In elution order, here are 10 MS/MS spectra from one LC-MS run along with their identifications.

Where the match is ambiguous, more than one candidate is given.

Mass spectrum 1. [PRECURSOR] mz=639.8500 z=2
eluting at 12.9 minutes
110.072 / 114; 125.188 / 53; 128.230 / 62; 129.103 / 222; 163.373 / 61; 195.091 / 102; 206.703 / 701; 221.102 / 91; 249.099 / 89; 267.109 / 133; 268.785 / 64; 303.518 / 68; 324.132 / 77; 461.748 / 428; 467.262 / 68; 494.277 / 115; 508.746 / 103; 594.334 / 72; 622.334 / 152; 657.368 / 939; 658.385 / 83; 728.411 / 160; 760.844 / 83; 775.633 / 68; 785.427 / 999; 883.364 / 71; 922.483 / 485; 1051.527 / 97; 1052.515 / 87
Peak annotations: y7 (657.368), y8 (728.411), y9 (785.427), y10 (922.483), y10^2 (461.748), y11 (1051.527), b4 (494.277), b6 (622.334), a6 (594.334), int(EH-H2O) (249.099), int(EH) (267.109), int(EHG) (324.132), immonium H (110.072)
First choice: KVEHGAPGVGATR, probability 90%
Formula: C54H91N19O17
Monoisotopic mass: 1277.6840 Da

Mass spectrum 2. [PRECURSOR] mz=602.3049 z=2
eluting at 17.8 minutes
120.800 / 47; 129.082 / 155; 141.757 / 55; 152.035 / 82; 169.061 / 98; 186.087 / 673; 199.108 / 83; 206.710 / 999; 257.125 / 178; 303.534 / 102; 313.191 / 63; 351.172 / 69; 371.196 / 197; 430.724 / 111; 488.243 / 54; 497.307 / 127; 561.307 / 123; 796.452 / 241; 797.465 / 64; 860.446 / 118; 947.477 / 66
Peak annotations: y3 (351.172), y5 (561.307), y8 (860.446), y8^2 (430.724), y9 (947.477), b2 (186.087), b3 (257.125), y5-CH4SO (497.307), y8-CH4SO (796.452), b2-NH3 (169.061)
First choice: GQASPTTPIGM(+15.99)K, probability 90%
Formula: C50H86N14O18S
Monoisotopic mass: 1202.5965 Da

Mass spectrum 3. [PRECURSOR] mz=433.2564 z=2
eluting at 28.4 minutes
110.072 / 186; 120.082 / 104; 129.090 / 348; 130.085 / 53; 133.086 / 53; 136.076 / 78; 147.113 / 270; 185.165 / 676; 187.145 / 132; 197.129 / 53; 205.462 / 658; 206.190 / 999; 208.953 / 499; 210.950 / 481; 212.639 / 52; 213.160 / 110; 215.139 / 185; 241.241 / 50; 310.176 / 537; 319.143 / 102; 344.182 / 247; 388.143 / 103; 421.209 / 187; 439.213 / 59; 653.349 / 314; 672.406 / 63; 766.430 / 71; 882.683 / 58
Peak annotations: y1 (147.113), y2 (310.176), y3 (439.213), y5 (653.349), y6 (766.430), b2 (213.160), y1-NH3 (130.085), y3-H2O (421.209), a2 (185.165), int(TLE) (344.182), immonium Y (136.076)
First choice: VLTLEYK, probability 99%
Formula: C41H68N8O12
Monoisotopic mass: 864.4957 Da

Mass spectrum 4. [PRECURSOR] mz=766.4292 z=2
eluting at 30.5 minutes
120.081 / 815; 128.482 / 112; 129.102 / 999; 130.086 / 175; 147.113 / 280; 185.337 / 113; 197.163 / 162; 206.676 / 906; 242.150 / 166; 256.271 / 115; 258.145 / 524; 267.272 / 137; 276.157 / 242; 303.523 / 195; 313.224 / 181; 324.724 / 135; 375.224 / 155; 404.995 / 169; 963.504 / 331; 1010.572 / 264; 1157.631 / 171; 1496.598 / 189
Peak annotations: y1 (147.113), y2 (276.157), y3 (375.224), y9 (963.504), b3 (313.224), b10 (1010.572), b11 (1157.631), y1-H2O (129.102), y1-NH3 (130.086), y2-H2O (258.145), int(LQ) (242.150), immonium F (120.081)
First choice: KALQQLEAAGFVEK, probability 90%
Formula: C69H114N18O21
Monoisotopic mass: 1530.8406 Da

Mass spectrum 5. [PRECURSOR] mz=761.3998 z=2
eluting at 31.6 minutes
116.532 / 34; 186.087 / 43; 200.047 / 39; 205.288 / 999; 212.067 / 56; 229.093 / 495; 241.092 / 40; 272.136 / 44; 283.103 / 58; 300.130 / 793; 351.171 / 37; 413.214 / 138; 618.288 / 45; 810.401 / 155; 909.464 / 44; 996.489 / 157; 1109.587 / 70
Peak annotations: y8 (810.401), y9 (909.464), y10 (996.489), y11 (1109.587), b2 (229.093), b3 (300.130), b4 (413.214), b2-NH3 (212.067), b3-NH3 (283.103), a3 (272.136), int(NA) (186.087)
First choice: NNAIISVGSGYAVEK, probability 90%
Formula: C66H108N18O23
Monoisotopic mass: 1520.7835 Da

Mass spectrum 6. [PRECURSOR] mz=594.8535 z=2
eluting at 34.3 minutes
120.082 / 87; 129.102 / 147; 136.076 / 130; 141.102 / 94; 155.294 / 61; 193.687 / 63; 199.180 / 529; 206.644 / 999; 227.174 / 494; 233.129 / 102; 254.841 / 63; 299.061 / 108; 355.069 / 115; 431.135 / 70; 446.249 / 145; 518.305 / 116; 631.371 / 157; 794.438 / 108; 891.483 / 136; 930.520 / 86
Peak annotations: y6 (631.371), y7 (794.438), y8 (891.483), y8^2 (446.249), b2 (227.174), y1-H2O (129.102), a2 (199.180), immonium Y (136.076)
First choice: ILAPYINSVAK, probability 90%
Formula: C56H93N13O15
Monoisotopic mass: 1187.6914 Da

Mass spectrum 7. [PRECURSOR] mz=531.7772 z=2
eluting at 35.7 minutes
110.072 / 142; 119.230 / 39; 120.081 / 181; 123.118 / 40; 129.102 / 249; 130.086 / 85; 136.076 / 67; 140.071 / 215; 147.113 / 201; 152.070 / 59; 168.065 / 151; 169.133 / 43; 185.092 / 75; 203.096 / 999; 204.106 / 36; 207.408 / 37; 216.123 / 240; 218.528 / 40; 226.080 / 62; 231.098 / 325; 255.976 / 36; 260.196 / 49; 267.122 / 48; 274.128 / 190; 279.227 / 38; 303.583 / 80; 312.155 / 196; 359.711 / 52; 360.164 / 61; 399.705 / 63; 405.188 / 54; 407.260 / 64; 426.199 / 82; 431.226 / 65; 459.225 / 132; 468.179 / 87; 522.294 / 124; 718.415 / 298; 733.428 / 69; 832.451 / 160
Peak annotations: y1 (147.113), y2 (260.196), y3 (407.260), y4 (522.294), y6 (718.415), y6^2 (359.711), y7 (832.451), b2 (231.098), y1-H2O (129.102), y1-NH3 (130.086), int(PVD) (312.155), int(NPVD) (426.199), int(PVDF) (459.225), immonium F (120.081)
First choice: TENPVDFLK, probability 99%
Formula: C48H75N11O16
Monoisotopic mass: 1061.5393 Da

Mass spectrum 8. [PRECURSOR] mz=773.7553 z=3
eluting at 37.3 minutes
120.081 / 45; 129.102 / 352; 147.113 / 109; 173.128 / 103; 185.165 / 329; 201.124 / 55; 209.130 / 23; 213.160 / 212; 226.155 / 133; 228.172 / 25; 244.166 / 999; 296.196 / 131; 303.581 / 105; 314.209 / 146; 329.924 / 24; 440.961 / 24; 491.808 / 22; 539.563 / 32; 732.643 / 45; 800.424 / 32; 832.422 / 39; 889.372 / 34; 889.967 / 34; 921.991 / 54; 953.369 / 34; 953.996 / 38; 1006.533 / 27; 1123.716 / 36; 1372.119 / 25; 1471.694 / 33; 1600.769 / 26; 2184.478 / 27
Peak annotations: y1 (147.113), y2 (244.166), y14^2 (832.422), y16^2 (953.996), b2 (213.160), b3 (314.209), b10 (1123.716), y1-H2O (129.102), y2-H2O (226.155), y16-CH4SO^2 (921.991), b3-H2O (296.196), a2 (185.165), int(VT-CO) (173.128), int(VT) (201.124), int(VK) (228.172), immonium F (120.081)
First choice: IVTVKDVVRIPPTM(+15.99)FTM(+15.99)DPK, probability 90%
Formula: C104H175N25O30S2
Monoisotopic mass: 2318.2378 Da

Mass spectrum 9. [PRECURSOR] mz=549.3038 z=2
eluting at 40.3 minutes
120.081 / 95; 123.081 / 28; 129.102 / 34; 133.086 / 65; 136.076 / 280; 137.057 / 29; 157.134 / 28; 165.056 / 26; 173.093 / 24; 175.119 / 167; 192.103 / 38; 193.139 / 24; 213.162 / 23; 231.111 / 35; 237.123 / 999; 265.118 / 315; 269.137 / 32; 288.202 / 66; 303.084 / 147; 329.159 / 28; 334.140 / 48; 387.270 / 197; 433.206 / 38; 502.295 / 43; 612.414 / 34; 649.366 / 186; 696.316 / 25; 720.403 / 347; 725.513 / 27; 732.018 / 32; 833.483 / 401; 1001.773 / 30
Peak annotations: y1 (175.119), y2 (288.202), y3 (387.270), y4 (502.295), y5 (649.366), y6 (720.403), y7 (833.483), b2 (265.118), a2 (237.123), int(AFD) (334.140), int(AFDV) (433.206), immonium F (120.081), immonium Y (136.076)
First choice: TYIAFDVIR, probability 99%
Formula: C52H80N12O14
Monoisotopic mass: 1096.5917 Da

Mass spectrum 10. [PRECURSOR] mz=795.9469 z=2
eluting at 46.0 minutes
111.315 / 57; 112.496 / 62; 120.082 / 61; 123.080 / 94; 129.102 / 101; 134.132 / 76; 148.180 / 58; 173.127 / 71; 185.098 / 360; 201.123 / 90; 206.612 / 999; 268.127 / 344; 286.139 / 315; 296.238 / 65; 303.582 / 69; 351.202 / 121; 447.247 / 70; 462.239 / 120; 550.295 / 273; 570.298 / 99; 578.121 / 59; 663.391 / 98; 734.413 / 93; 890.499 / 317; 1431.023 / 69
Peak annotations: y3 (351.202), y5 (550.295), y6 (663.391), y7 (734.413), y9 (890.499), y1-H2O (129.102), y4-NH3 (462.239), b3-H2O (286.139), b6-H2O (570.298), immonium F (120.082)
First choice: TTTVANIGVALAQFGK, probability 90%
Formula: C71H119N19O22
Monoisotopic mass: 1589.8777 Da

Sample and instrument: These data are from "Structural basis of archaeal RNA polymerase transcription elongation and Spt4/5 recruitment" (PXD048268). The sample originates from Pyrococcus furiosus. Structure-function study of archaeal RNA polymerase and Spt4/5 in Pyrococcus furiosus. Affinity purification-mass spectrometry compared His-tagged RNA polymerase (rpoD-tagged strain) pulldowns with a His-tag-only control strain to identify interacting proteins, four replicates each. Sample conditions: material: His-tag affinity eluate from cell lysate; genotype: His-tagged rpoD (RNA polymerase subunit D); treatment: pulldown bait: His-tagged RNA polymerase; time: 12 hours growth; medium: half-strength SME with yeast extract, peptone, pyruvate; setting: 95 °C, anaerobic. enzyme=trypsin. Spectra from Q Exactive HF.